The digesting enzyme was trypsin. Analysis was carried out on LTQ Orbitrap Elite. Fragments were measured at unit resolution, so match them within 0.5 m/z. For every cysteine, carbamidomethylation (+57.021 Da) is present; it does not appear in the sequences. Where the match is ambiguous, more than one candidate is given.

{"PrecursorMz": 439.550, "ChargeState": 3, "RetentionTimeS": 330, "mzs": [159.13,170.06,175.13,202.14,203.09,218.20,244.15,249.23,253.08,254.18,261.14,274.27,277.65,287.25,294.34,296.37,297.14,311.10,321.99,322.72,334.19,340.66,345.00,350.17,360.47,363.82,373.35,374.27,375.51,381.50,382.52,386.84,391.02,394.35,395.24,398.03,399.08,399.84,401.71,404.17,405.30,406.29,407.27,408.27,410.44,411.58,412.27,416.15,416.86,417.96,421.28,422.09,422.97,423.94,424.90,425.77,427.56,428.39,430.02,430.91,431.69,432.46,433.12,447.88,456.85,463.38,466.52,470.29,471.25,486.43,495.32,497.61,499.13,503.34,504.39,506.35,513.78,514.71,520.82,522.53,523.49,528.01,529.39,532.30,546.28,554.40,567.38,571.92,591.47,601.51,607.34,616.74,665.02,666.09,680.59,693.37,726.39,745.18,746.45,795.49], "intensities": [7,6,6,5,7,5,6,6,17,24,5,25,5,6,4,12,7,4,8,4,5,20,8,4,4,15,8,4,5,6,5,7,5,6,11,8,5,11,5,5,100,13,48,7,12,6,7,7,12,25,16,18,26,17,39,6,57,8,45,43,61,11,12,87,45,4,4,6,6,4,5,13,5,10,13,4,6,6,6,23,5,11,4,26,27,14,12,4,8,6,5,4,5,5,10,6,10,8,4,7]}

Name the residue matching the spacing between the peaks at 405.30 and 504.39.
Taking the difference yields 99.09, in agreement with valine (V), residue mass 99.07.

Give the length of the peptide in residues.
Its length is 12 residues.

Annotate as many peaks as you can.
y1 = 175.13 | y2 = 274.27 | y3 = 405.30 | y4 = 504.39 | y5 = 591.47 | y5 2+ = 296.37 | y10 2+ = 532.30 | b2 = 254.18 | b5 = 554.40 | b7 = 726.39 | b7 2+ = 363.82 | b8 2+ = 407.27 | b9 2+ = 456.85 | b10 2+ = 522.53 | b9-H2O 2+ = 447.88 | y3 isotope = 406.29

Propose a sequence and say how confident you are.
RPNEGGDSVMVR, 99%

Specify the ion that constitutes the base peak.
For m/z 405.30, the assignment is y3: the last 3 residues (MVR), charge 1+.

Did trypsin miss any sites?
Zero missed sites.

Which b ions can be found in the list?
b2, b5, b7, b8, b9 and b10.

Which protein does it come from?
SAM-dependent MTase RsmB/NOP-type domain-containing protein (Tb11.01.8230, Q381D3), residues 785 to 796.